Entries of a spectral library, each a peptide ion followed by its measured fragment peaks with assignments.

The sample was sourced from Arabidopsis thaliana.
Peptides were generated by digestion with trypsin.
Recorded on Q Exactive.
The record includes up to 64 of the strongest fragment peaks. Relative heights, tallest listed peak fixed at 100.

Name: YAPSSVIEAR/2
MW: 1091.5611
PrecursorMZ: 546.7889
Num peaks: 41
84.05 1 E-H2O immonium
84.08 16
86.10 93 L/I immonium
110.07 11
112.09 3 R-NH3 immonium
120.08 10
129.10 15
130.09 3
136.08 100 Y immonium
141.10 3
147.11 6
157.10 33 internal PS-CO
158.09 3 y1-NH3+
167.08 6 internal PS-H2O
173.13 22
175.12 28 y1+
185.09 26 internal PS
185.17 5
189.09 3
199.18 15
201.12 11
207.11 53 a2+
217.08 1
235.11 9 b2+
237.13 1
246.16 36 y2+
254.11 13 internal PSS-H2O
272.12 6 internal PSS
343.20 3
350.22 1
353.18 3
371.19 6 internal PSSV
375.20 9 y3+
429.74 19 y8++
488.28 29 y4+
587.35 13 y5+
674.39 53 y6+
743.40 5 y7-H2O+
761.42 90 y7+
771.40 1
858.47 51 y8+
Est. probability: 0.99

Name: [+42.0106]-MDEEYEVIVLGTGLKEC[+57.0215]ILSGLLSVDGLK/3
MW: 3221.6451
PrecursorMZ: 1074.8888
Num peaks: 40
245.08 67 internal DE
259.09 13 internal EE
289.08 33 b2+
293.11 20 internal EY
317.22 41 y3+
356.11 12 internal DEE-H2O
371.23 2 internal LKE
374.12 52 internal DEE
392.18 8 internal YEV
418.13 44 b3+
422.16 8 internal EEY
432.25 24 y4+
531.32 7 y5+
547.17 100 b4+
618.35 42 y6+
666.22 6
701.38 9
710.23 44 b5+
731.43 24 y7+
839.28 52 b6+
859.43 6
901.53 38 y9+
938.34 39 b7+
980.56 9
981.04 9
988.57 43 y10+
1025.57 9
1037.10 7
1051.43 11 b8+
1086.61 9 y21++
1087.13 5
1101.65 33 y11+
1143.16 3 y22++
1143.66 6 y22++ isotope
1144.18 6
1374.77 9 y13+
1375.76 10
1503.81 14 y14+
1632.93 2
1960.08 8 y19+
Est. probability: 0.99